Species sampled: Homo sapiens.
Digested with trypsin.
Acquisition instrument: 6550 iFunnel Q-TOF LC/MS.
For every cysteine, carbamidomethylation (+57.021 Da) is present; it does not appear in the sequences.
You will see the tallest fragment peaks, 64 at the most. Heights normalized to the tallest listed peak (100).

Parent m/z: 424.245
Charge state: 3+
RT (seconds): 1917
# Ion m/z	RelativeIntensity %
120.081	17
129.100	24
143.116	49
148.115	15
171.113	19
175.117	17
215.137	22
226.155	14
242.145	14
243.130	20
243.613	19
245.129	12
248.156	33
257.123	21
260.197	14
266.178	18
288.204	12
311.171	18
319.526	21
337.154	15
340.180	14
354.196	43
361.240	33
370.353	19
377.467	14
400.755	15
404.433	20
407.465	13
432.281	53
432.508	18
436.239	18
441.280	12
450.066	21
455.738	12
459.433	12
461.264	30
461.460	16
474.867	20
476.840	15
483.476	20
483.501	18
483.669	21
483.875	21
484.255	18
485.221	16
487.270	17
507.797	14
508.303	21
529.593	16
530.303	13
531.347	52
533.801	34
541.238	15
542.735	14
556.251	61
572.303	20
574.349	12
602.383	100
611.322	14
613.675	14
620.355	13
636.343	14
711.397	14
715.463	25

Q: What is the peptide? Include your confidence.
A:
1) QQPMALAVALTK - very high

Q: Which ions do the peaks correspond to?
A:
mz,ion
129.100,y1-H2O+
248.156,y2+
257.123,b2+
266.178,y5++
337.154,b3-NH3+
361.240,y3+
432.281,y4+
484.255,PMALA internal
485.221,b4+
507.797,y10++
531.347,y5+
556.251,b5+
602.383,y6+
715.463,y7+

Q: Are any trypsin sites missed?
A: No site was missed.

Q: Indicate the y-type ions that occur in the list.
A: y2, y3, y4, y5, y6, y7 and y10.